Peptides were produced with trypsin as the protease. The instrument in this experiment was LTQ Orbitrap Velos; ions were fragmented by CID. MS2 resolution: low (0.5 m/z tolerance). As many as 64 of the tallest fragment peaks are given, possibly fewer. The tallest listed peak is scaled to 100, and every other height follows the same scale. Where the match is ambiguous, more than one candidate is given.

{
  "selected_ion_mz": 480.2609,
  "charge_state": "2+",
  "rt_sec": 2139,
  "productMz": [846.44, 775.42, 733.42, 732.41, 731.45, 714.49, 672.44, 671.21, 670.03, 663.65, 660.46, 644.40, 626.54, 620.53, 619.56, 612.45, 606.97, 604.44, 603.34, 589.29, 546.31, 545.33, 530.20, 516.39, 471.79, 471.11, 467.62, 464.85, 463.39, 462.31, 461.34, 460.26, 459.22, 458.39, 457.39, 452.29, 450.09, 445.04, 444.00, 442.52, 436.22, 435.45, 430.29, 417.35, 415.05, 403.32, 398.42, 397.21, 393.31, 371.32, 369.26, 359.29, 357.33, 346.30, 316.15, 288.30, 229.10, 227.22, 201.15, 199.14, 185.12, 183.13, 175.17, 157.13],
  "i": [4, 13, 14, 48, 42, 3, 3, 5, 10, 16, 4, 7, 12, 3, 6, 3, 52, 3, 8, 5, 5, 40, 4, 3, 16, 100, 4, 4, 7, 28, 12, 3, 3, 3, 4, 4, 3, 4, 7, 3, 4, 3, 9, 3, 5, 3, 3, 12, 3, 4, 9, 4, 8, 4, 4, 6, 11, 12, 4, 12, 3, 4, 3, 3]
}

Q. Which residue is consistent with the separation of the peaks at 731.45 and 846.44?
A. Between the peaks lies a gap of 114.99, matching aspartate (D), for which the residue mass is 115.03.

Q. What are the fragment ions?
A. 157.13 y1-H2O+ | 175.17 y1+ | 201.15 a2+ | 229.10 b2+ | 316.15 b3+ | 357.33 y7-H2O++ | 359.29 y3+ | 397.21 b4-H2O+ | 430.29 y4+ | 471.11 precursor-H2O++ | 530.20 b5+ | 545.33 y5+ | 546.31 y5+ M+1 | 644.40 y6+ | 714.49 y7-NH3+ | 731.45 y7+ | 846.44 y8+

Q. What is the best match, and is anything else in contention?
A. LDSVDAALR
Confidence in the match: secure

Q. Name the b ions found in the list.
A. b2, b3 and b5.

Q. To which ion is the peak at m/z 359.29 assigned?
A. The m/z 359.29 peak is y3+, meaning the last 3 residues (ALR), charge 1+.

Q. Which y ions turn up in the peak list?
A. y1, y3, y4, y5, y6, y7 and y8.

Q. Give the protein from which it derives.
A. DNA-binding protein (G3A49_06450, A0A6C0UY04), residues 52 to 60 (other genes whose proteins hold it: 1).